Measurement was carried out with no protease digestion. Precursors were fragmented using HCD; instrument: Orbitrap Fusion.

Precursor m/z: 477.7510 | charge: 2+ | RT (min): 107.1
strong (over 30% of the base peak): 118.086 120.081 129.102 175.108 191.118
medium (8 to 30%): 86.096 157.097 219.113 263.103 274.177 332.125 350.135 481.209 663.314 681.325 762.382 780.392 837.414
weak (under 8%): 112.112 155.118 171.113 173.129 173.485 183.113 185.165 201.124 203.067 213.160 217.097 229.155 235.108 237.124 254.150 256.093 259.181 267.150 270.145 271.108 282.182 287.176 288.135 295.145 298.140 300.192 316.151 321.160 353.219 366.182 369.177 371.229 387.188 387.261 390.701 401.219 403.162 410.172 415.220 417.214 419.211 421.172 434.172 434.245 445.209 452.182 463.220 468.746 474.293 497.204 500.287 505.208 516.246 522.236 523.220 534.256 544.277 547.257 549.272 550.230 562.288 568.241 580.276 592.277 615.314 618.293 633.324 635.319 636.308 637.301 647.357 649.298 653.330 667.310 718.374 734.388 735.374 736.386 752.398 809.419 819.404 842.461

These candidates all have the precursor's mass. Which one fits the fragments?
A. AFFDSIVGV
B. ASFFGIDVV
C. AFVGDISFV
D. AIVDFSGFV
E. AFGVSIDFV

Option: A; peptide: AFFDSIVGV. The counts of b and y ions that match are 13 for A, 2 for B, 4 for C, 3 for D and 4 for E.

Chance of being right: 99%
Identified fragments: 86.096 = imm. L/I | 118.086 = y1+ | 120.081 = imm. F | 157.097 = y2-H2O+ | 173.129 = int. SI-CO | 175.108 = y2+ | 183.113 = int. SI-H2O | 185.165 = int. IV-CO | 191.118 = a2+ | 201.124 = int. SI | 203.067 = int. DS | 213.160 = int. IV | 219.113 = b2+ | 235.108 = int. FD-CO | 263.103 = int. FD | 267.150 = int. FF-CO | 274.177 = y3+ | 282.182 = int. SIV-H2O | 295.145 = int. FF | 298.140 = int. DSI-H2O | 300.192 = int. SIV | 316.151 = int. DSI | 332.125 = int. FDS-H2O | 350.135 = int. FDS | 366.182 = b3+ | 387.261 = y4+ | 410.172 = int. FFD | 415.220 = int. DSIV | 463.220 = int. FDSI | 468.746 = parent-H2O++ | 474.293 = y5+ | 481.209 = b4+ | 497.204 = int. FFDS | 550.230 = b5-H2O+ | 568.241 = b5+ | 653.330 = a6+ | 663.314 = b6-H2O+ | 681.325 = b6+ | 718.374 = y7-H2O+ | 736.386 = y7+ | 752.398 = a7+ | 762.382 = b7-H2O+ | 780.392 = b7+ | 809.419 = a8+ | 819.404 = b8-H2O+ | 837.414 = b8+